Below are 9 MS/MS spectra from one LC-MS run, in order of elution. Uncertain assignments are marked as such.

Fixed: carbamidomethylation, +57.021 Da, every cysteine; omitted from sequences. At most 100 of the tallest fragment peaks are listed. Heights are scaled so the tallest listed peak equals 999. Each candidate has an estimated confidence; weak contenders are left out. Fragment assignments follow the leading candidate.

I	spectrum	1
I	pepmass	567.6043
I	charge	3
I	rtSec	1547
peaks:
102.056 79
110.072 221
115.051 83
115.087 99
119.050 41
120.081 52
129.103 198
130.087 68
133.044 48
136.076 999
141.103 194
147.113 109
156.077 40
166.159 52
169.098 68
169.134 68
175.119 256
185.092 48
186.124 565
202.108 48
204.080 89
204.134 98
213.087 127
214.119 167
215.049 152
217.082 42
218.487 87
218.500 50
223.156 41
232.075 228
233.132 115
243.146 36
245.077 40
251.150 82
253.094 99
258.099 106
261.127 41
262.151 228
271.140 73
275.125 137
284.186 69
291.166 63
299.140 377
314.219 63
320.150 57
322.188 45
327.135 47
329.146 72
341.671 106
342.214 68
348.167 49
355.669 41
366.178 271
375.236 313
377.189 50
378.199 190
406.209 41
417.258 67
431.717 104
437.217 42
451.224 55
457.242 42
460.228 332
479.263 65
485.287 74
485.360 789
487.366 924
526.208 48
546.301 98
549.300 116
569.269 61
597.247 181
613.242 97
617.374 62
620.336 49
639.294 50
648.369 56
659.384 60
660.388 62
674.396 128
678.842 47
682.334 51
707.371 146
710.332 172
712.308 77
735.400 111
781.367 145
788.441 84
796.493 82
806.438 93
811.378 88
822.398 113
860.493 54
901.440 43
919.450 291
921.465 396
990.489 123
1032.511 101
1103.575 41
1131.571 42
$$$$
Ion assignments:
  110.072 immonium H
  129.103 y(1)-H2O
  130.087 y(1)-NH3
  133.044 immonium C(cam)
  147.113 y(1)
  186.124 y(2)-H2O
  204.080 a(2)
  204.134 y(2)
  232.075 b(2)
  291.166 y(3)
  322.188 internal-HLA
  355.669 b(6)^2+
  366.178 internal-LDH
  378.199 y(4)
  437.217 internal-DHLA
  451.224 y(8)-H2O^2+
  460.228 y(8)^2+
  479.263 internal-LDHL
  526.208 internal-CLDH
  597.247 b(5)
  620.336 y(5)
  682.334 a(6)
  707.371 y(6)
  710.332 b(6)
  781.367 b(7)
  822.398 y(7)
  901.440 y(8)-H2O
  919.450 y(8)
  990.489 y(9)
  1103.575 y(10)
Rank 1: ACLDHLAPDSK(+114.04)SSGK picked at isotope +1 90%

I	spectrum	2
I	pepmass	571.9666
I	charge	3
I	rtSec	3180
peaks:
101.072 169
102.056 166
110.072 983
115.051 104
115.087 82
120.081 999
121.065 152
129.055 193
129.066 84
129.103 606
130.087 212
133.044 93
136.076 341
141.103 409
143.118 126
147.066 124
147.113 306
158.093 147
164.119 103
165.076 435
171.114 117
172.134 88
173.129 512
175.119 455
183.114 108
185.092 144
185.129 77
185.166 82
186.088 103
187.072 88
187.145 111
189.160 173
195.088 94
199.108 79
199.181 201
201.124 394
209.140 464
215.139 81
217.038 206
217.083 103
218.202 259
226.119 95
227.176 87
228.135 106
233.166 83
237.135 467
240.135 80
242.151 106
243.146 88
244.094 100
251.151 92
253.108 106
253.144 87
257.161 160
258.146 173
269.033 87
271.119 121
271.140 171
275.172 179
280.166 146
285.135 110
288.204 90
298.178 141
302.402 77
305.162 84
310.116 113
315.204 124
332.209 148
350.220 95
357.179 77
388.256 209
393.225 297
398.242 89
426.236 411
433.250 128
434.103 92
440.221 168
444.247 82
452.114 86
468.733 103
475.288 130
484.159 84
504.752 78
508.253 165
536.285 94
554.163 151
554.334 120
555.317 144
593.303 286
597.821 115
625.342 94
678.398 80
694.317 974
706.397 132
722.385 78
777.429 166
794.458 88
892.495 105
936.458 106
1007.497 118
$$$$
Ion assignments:
  102.056 immonium E
  110.072 immonium H
  120.081 immonium F
  158.093 y(1)-NH3
  175.119 y(1)
  209.140 a(2)
  237.135 b(2)
  242.151 internal-GLA
  244.094 internal-GEG
  305.162 y(2)-NH3
  332.209 b(3)-H2O
  350.220 b(3)
  357.179 internal-LGEG
  393.225 y(3)
  468.733 y(7)^2+
  508.253 y(4)
  536.285 b(5)
  593.303 b(6)
  678.398 a(7)
  694.317 y(6)
  706.397 b(7)
  777.429 b(8)
  936.458 y(7)
  1007.497 y(8)
Rank 1: HVLGEGLAK(+114.04)GEDAFR picked at isotope +1 99%

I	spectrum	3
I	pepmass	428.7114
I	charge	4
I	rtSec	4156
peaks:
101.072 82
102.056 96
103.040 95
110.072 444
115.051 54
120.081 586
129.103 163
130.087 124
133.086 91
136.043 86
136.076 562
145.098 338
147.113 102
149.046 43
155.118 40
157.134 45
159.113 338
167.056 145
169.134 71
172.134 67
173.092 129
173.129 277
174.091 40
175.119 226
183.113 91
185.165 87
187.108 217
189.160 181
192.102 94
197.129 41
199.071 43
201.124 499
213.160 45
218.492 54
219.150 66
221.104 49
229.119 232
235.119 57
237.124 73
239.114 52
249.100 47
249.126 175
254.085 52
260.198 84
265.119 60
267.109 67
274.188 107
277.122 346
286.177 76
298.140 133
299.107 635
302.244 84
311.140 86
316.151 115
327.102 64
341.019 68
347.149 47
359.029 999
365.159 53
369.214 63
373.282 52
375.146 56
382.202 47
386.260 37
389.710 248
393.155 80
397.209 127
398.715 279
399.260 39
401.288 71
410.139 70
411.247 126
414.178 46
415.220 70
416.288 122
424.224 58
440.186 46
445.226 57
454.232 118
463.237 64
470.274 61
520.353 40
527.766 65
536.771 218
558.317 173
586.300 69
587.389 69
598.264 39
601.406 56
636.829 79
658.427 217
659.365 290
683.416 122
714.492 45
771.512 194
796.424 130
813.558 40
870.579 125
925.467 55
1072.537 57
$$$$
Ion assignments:
  102.056 immonium E
  110.072 immonium H
  120.081 immonium F
  136.076 immonium Y
  175.119 y(1)
  249.126 a(2)
  274.188 y(2)
  277.122 b(2)
  389.710 y(6)-H2O^2+
  398.715 y(6)^2+
  411.247 y(3)
  414.178 internal-FEH
  440.186 b(3)
  454.232 y(7)-H2O^2+
  463.237 y(7)^2+
  527.766 y(8)-H2O^2+
  536.771 y(8)^2+
  558.317 y(4)
  586.300 y(9)^2+
  636.829 y(10)^2+
  659.365 y(5)
  796.424 y(6)
  925.467 y(7)
  1072.537 y(8)
Rank 1: IM(+31.99)YTVFEHTFHVR 85% / none of these 15%

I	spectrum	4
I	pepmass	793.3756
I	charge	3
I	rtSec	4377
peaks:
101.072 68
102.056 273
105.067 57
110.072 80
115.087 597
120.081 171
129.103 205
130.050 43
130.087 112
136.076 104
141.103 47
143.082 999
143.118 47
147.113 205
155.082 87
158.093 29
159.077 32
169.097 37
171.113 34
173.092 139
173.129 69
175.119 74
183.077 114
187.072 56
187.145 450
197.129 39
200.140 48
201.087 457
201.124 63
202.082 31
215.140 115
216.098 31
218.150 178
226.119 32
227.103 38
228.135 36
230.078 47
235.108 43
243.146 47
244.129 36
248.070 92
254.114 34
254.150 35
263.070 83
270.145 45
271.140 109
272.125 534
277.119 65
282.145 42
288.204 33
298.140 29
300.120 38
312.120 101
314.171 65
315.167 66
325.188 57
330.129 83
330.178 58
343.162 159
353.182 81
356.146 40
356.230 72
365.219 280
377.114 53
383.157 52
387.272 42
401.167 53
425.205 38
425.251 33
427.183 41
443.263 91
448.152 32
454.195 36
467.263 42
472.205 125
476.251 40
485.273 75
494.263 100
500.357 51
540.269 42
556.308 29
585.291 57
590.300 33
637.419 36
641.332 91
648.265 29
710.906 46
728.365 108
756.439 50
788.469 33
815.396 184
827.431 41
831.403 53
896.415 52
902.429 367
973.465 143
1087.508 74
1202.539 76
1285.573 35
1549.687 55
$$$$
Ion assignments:
  102.056 immonium E
  115.087 a(2)
  120.081 immonium F
  129.103 y(1)-H2O
  130.087 y(1)-NH3
  143.082 b(2)
  147.113 y(1)
  159.077 internal-AS
  173.092 internal-AE-CO
  183.077 internal-AE-H2O
  200.140 y(2)-H2O
  201.087 internal-AE
  201.124 y(2)-NH3
  202.082 internal-DN-CO
  218.150 y(2)
  230.078 internal-DN
  235.108 internal-SF
  244.129 a(3)
  254.114 b(3)-H2O
  263.070 internal-M(+15.99)D
  272.125 b(3)
  277.119 internal-FE
  312.120 internal-EAE-H2O
  314.171 internal-AEL
  315.167 a(4)
  330.129 internal-EAE
  330.178 internal-K(+114.04)S
  343.162 b(4)
  356.230 internal-LK(+114.04)
  365.219 y(3)
  377.114 internal-M(+15.99)DN
  401.167 internal-AEAE
  425.251 internal-LK(+114.04)S-H2O
  443.263 internal-LK(+114.04)S
  448.152 internal-M(+15.99)DNA
  454.195 b(5)-H2O
  467.263 internal-ELK(+114.04)-H2O
  472.205 b(5)
  476.251 y(4)-H2O
  485.273 internal-ELK(+114.04)
  494.263 y(4)
  556.308 internal-AELK(+114.04)
  585.291 b(6)
  590.300 internal-K(+114.04)SLM(+15.99)
  641.332 y(5)
  728.365 y(6)
  815.396 y(7)
  827.431 b(7)
  896.415 y(15)^2+
  902.429 y(8)
  973.465 y(9)
  1087.508 y(10)
  1202.539 y(11)
  1285.573 y(12)-CH4SO
  1549.687 y(14)
Rank 1: AAEAELK(+114.04)SLM(+15.99)DNASSSFEFAK picked at isotope +2 99%

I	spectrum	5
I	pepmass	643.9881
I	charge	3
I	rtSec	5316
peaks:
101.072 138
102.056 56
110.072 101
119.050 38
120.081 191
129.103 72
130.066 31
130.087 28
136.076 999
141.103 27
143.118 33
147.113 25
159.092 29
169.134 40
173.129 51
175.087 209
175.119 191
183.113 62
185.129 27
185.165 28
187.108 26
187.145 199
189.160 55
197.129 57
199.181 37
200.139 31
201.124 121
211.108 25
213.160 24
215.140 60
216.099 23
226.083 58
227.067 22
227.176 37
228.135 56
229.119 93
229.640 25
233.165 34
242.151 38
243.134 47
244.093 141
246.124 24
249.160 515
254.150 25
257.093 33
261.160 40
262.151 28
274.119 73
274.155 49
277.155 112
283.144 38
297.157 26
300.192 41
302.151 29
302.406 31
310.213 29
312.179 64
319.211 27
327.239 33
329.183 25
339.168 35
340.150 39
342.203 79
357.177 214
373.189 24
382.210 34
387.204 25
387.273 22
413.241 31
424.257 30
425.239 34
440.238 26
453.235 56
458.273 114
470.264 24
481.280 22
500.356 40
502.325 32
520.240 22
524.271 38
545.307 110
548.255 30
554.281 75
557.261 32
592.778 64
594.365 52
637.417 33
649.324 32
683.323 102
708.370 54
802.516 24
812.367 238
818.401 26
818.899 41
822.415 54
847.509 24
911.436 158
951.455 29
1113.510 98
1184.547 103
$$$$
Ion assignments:
  101.072 immonium Q
  102.056 immonium E
  110.072 immonium H
  136.076 immonium Y
  159.092 immonium W
  175.119 y(1)
  185.129 internal-LA
  199.181 internal-LL-CO
  201.124 internal-DL-CO
  216.099 internal-QD-CO
  227.176 internal-LL
  229.119 internal-DL
  242.151 internal-LQ
  244.093 internal-QD
  246.124 internal-AW(+15.99)-CO
  249.160 a(2)
  274.119 internal-AW(+15.99)
  274.155 internal-W(+15.99)V-CO
  277.155 b(2)
  302.151 internal-W(+15.99)V
  312.179 y(2)
  342.203 internal-DLL
  357.177 internal-LQD
  373.189 internal-AW(+15.99)V
  387.204 b(3)-H2O
  413.241 internal-DLLA
  440.238 y(3)
  470.264 internal-LQDL
  520.240 b(4)
  548.255 y(8)-H2O^2+
  554.281 y(4)
  557.261 y(8)^2+
  592.778 y(9)^2+
  649.324 y(10)^2+
  683.323 y(5)
  812.367 y(6)
  818.401 y(13)-H2O^2+
  818.899 y(13)-NH3^2+
  911.436 y(7)
  1113.510 y(8)
  1184.547 y(9)
Rank 1: YLQDLLAW(+15.99)VEENQHR 90%

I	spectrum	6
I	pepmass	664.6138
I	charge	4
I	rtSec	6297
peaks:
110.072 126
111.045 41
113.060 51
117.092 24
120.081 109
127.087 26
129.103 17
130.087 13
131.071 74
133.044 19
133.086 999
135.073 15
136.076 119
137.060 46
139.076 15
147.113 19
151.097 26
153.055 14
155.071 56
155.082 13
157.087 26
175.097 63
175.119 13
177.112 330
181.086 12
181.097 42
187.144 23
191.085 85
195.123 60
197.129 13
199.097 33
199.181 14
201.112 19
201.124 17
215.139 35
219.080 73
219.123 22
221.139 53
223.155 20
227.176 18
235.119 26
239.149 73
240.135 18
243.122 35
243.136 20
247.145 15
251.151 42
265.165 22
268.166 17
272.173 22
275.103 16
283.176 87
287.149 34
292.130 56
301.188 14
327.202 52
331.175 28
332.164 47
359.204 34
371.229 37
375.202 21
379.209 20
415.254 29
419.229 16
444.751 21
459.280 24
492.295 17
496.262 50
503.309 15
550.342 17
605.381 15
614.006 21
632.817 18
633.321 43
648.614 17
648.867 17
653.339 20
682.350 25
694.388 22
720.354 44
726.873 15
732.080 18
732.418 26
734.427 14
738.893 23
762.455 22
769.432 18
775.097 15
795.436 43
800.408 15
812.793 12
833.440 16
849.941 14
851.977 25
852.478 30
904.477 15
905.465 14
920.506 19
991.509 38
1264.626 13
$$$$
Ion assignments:
  110.072 immonium H
  133.044 immonium C(cam)
  155.082 b(2)-CH4SO
  175.119 y(1)
  191.085 a(2)
  219.080 b(2)
  268.166 b(3)-CH4SO
  272.173 y(2)
  331.175 y(9)^3+
  332.164 b(3)
  359.204 y(3)
  379.209 internal-GALH
  496.262 y(4)
  614.006 y(16)^3+
  632.817 y(11)^2+
  633.321 y(5)
  682.350 y(12)^2+
  694.388 y(19)^3+
  720.354 y(6)
  732.080 y(20)^3+
  732.418 y(20)^3+ isotope
  738.893 y(13)^2+
  775.097 y(21)^3+
  795.436 y(14)^2+
  812.793 y(22)^3+
  833.440 y(7)
  851.977 y(15)^2+
  852.478 y(15)^2+ isotope
  904.477 y(8)
  920.506 y(16)^2+
  991.509 y(9)
  1264.626 y(11)
Rank 1: M(+15.99)ALEIGALHLILVCLSALSHHSPR picked at isotope +1 99%

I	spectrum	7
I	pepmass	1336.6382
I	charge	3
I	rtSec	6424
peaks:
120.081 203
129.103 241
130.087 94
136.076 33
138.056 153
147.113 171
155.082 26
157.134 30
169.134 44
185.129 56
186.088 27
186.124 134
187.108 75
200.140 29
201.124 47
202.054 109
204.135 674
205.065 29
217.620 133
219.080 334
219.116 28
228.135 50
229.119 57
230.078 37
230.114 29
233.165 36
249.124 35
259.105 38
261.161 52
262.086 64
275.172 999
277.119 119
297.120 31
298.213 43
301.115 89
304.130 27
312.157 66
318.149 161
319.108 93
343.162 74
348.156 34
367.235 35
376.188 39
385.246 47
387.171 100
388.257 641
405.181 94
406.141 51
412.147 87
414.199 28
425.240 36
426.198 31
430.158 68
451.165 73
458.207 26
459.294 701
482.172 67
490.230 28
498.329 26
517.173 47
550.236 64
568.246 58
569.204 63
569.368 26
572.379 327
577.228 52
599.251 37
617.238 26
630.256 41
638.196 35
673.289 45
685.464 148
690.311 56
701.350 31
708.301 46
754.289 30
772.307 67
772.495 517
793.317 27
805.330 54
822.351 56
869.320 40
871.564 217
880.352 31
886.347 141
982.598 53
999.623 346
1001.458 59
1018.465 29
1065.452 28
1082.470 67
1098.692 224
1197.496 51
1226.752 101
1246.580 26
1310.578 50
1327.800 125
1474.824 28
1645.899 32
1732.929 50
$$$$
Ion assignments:
  120.081 immonium F
  129.103 y(1)-H2O
  130.087 y(1)-NH3
  136.076 immonium Y
  147.113 y(1)
  157.134 internal-LA-CO
  185.129 internal-LA
  186.088 internal-AN
  186.124 y(2)-H2O
  187.108 y(2)-NH3
  200.140 internal-QV-CO
  201.124 internal-SL
  204.135 y(2)
  228.135 internal-QV
  229.119 internal-DL
  230.078 internal-ND
  230.114 internal-TQ
  233.165 internal-LF-CO
  249.124 internal-FE-CO
  259.105 internal-SGN
  261.161 internal-LF
  262.086 internal-NM(+15.99)
  275.172 y(3)
  277.119 internal-FE
  298.213 internal-LLA
  301.115 internal-AND
  312.157 internal-PVD
  318.149 internal-MVS
  319.108 internal-GNM(+15.99)
  343.162 internal-NDL
  348.156 internal-FEA
  376.188 internal-DLF
  385.246 internal-SLLA
  388.257 y(4)
  406.141 internal-SGNM(+15.99)
  414.199 internal-ANDL
  425.240 internal-PVDL
  426.198 internal-NPVD
  430.158 internal-EAND
  459.294 y(5)
  490.230 internal-NDLF
  572.379 y(6)
  685.464 y(7)
  701.350 internal-PVDLFE
  754.289 b(7)-H2O
  772.307 b(7)
  772.495 y(8)
  869.320 b(8)-NH3
  871.564 y(9)
  886.347 b(8)
  982.598 y(10)-NH3
  999.623 y(10)
  1082.470 b(10)
  1098.692 y(11)
  1197.496 b(11)
  1226.752 y(12)
  1310.578 b(12)
  1327.800 y(13)
  1474.824 y(14)
  1645.899 y(16)
  1732.929 y(17)
Rank 1: AMVSYGM(+31.99)NPVDLFEANDLFESGNM(+15.99)TQVQVSLLALAGK 55% / AM(+31.99)VSYGMNPVDLFEANDLFESGNM(+15.99)TQVQVSLLALAGK 30% / none of these 15%

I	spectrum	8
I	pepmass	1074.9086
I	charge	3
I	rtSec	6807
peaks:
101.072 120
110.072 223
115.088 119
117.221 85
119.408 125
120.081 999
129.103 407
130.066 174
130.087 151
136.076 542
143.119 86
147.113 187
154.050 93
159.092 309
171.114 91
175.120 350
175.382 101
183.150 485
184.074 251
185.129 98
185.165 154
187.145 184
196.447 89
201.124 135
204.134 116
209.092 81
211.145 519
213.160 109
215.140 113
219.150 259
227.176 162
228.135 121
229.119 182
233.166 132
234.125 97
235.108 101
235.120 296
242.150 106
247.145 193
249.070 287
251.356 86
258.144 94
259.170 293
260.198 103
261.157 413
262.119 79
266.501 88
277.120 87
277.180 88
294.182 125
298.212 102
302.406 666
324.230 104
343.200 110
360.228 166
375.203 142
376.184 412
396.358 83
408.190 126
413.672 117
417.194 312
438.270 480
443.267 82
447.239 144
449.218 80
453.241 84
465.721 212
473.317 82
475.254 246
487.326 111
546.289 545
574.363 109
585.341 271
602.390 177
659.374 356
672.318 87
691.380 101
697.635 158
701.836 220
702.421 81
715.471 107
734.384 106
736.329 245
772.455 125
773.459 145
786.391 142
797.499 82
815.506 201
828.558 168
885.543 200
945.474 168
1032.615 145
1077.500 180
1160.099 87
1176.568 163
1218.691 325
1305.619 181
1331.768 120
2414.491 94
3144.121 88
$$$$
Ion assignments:
  110.072 immonium H
  120.081 immonium F
  129.103 y(1)-H2O
  130.087 y(1)-NH3
  147.113 y(1)
  159.092 immonium W
  204.134 y(2)
  235.120 b(2)
  261.157 y(3)
  298.212 internal-LLA
  324.230 internal-PLL
  375.203 internal-LNF
  376.184 y(4)
  408.190 b(8)-H2O^2+
  417.194 b(8)^2+
  438.270 internal-PLLN
  447.239 internal-FIW
  465.721 b(9)^2+
  475.254 y(5)
  487.326 internal-FLLL
  546.289 y(6)
  585.341 internal-PLLNF
  659.374 y(7)
  701.836 b(13)^2+
  736.329 b(7)
  772.455 y(8)
  773.459 y(8) isotope
  885.543 y(9)
  945.474 b(17)^2+
  1032.615 y(10)
  1077.500 b(10)
  1176.568 b(11)
  1218.691 y(11)
  1305.619 b(12)
  1331.768 y(12)
Rank 1: HPSIEDGPPFVEPLLNFIWFLLLAVDGGK picked at isotope +2 95%

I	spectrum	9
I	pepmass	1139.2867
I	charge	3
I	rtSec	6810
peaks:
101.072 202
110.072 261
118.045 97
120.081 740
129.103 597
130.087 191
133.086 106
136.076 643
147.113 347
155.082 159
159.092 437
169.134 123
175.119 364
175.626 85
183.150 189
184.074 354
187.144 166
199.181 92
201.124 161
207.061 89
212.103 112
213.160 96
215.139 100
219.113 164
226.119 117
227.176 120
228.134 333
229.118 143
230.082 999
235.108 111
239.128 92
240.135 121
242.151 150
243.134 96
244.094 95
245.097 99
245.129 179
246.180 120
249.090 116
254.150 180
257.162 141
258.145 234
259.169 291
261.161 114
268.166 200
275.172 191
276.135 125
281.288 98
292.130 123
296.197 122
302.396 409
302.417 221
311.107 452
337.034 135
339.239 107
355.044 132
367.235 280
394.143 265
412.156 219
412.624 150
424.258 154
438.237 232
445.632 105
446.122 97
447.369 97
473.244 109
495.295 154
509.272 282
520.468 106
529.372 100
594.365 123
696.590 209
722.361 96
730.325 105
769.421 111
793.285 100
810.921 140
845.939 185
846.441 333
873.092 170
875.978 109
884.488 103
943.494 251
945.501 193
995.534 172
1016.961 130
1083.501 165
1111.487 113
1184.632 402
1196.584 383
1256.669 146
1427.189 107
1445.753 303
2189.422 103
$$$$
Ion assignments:
  101.072 immonium Q
  120.081 immonium F
  129.103 y(1)-H2O
  130.087 y(1)-NH3
  136.076 immonium Y
  147.113 y(1)
  226.119 internal-APG
  228.134 internal-VGA
  240.135 b(2)-H2O
  242.151 internal-AVA
  254.150 internal-PGV
  257.162 y(2)-H2O
  258.145 b(2)
  268.166 internal-IPG
  275.172 y(2)
  367.235 internal-PGVI
  424.258 internal-PGIVG
  438.237 y(3)
  495.295 internal-PGIVGA
  509.272 y(4)
  769.421 y(6)
  845.939 b(18)^2+
  846.441 b(18)^2+ isotope
  943.494 y(8)
  1083.501 b(11)
  1184.632 y(11)
  1196.584 b(12)
Rank 1: KEGEEADAPGVIPGIVGAVVVAVAGAISSFIAYQK picked at isotope +3 90%

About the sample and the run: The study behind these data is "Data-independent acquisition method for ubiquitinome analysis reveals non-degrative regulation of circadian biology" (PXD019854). The specimen is from Homo sapiens. The study develops a data-independent acquisition workflow for antibody-enriched diGly (ubiquitin remnant) peptides and applies it to TNF signaling and the circadian ubiquitinome in human cell lines. Enzyme used for proteolysis: trypsin. Fragment spectra were generated by HCD and measured on Q Exactive.